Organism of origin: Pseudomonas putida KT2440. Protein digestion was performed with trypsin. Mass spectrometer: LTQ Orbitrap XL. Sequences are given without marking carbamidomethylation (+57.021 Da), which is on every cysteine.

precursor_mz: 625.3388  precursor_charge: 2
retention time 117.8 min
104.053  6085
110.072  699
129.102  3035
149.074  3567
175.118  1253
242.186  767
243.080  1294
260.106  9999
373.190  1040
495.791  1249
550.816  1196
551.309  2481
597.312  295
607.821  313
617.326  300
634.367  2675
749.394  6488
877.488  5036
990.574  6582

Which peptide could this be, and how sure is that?
MQLKDAQLFR
Confidence: 0.99
Other contenders: -

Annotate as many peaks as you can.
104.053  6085 Imm-M
110.072  699 unknown
129.102  3035 unknown
149.074  3567 unknown
175.118  1253 y1
242.186  767 LK internal
243.080  1294 b2-NH3
260.106  9999 b2
373.190  1040 b3
495.791  1249 y8²⁺
550.816  1196 y9-H2O²⁺
551.309  2481 y9-NH3²⁺
597.312  295 unknown
607.821  313 unknown
617.326  300 unknown
634.367  2675 y5
749.394  6488 y6
877.488  5036 y7
990.574  6582 y8

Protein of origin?
Glutarate-semialdehyde dehydrogenase (davD, Q88RC0), residues 1 to 10.

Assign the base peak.
That's b2 at m/z 260.106, in other words the first 2 residues (MQ), charge 1+.

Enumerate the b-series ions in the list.
b2 and b3.

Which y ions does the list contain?
y1, y5, y6, y7 and y8.